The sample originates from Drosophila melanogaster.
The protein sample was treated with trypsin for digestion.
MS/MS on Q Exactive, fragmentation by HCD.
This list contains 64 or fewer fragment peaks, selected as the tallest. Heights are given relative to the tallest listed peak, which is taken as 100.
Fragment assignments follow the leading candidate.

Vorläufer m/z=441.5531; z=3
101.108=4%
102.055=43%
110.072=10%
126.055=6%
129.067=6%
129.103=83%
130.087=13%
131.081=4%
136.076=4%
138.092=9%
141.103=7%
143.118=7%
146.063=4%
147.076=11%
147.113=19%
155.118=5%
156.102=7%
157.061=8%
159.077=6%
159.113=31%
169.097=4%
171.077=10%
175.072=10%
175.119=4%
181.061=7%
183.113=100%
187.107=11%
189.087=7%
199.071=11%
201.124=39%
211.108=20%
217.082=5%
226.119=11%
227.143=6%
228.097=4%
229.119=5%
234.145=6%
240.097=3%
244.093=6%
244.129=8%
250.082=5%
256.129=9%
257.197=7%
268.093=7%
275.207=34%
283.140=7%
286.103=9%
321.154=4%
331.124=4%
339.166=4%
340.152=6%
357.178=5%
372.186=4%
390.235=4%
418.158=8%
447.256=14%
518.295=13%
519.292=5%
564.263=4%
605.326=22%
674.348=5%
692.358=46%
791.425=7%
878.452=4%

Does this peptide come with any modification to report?
Modifications to report: none.

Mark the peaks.
147.113 → y1 +K
275.207 → y2 +K
390.235 → y3 +D
447.256 → y4 +G
518.295 → y5 +A
605.326 → y6 +S
692.358 → y7 +S
791.425 → y8 +V
878.452 → y9 +S
229.119 → b2 +EV
129.103 → y1-H2O
130.087 → y1-NH3
257.197 → y2-H2O
187.107 → y3-NH3 2+
674.348 → y7-H2O
211.108 → b2-H2O
340.152 → b3-H2O
102.055 → a1
201.124 → a2
244.093 → int(AGD)
331.124 → int(SAGD)
372.186 → int(AGDK)
101.108 → K immonium

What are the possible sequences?
EVESSVSSAGDKK
Reliability: 99%

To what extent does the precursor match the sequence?
We calculate m/z 441.5527, so the error is +1.0 ppm.

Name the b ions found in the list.
b2.

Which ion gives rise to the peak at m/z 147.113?
The ion observed at m/z 147.113 is y1. It represents the last residue (K), charge 1+.